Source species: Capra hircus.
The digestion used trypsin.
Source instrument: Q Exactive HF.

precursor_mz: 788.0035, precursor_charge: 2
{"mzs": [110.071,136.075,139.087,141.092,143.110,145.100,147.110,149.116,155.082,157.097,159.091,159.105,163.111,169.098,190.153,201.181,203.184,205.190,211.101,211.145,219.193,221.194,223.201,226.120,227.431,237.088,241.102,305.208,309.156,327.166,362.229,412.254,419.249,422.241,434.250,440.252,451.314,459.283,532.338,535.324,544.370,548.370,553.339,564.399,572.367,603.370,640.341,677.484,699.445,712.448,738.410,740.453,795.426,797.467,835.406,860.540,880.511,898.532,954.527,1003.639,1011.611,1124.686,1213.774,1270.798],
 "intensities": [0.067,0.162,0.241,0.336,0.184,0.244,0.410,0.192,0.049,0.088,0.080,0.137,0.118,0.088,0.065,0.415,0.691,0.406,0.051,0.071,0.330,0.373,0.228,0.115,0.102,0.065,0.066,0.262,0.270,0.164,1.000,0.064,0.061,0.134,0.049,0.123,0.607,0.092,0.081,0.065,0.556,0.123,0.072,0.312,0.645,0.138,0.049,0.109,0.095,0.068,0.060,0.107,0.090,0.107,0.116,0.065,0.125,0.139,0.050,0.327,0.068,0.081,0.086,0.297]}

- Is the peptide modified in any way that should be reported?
  Reportable modification: yes; an iTRAQ 8-plex tag on the N-terminus and an iTRAQ 8-plex tag on K10.

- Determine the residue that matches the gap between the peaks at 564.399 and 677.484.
  Taking the difference yields 113.085, in agreement with leucine or isoleucine (L/I), residue mass 113.084.

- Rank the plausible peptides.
  * (itraq8)-GPLPAGTILK(itraq8) (firm)

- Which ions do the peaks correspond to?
  - b1, 362.229
- b3, 572.367
- y1, 451.314
- a3, 544.370
- y7, 1003.639
- y2, 564.399
- cleaved tag, 305.208
- int. PAGT, 327.166
- b7, 898.532
- b7-18, 880.511
- y3, 677.484
- b5, 740.453
- b6, 797.467
- b2, 459.283
- y9, 1213.774
- b9, 1124.686
- b8, 1011.611

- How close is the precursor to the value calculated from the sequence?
  With a calculated m/z of 788.0081, the error comes to -5.9 ppm.